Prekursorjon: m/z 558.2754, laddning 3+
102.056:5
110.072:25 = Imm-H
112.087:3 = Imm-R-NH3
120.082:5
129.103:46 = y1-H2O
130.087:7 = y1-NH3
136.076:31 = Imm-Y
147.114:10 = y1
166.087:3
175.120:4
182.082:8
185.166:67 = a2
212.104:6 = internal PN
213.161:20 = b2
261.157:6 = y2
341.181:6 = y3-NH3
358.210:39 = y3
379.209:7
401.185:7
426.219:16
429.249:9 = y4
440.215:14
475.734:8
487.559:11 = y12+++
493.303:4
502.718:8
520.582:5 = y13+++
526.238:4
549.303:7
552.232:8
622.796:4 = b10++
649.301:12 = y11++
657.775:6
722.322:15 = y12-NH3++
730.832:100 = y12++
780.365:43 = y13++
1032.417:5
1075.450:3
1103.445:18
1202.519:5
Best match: IVYC[+57.0215]TRC[+57.0215]GPHAPNK
Assignment confidence: 99%
Other possibilities: none close
Molecular formula: C71H113N23O20S2
Monoisotopic mass: 1671.7974 Da
Error: +4.2 ppm
Share of listed intensity explained: 76%
Cleavages seen: 7 of 13
Species: Homo sapiens
Observed mass: 1671.804 Da
Residues the ladder does not order: C4-H10

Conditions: The sample was taken from Homo sapiens. Sample conditions: material: cells; extract: HLA class I bound peptides (immunoprecipitation); method: Q Exactive. Precursors were fragmented using HCD.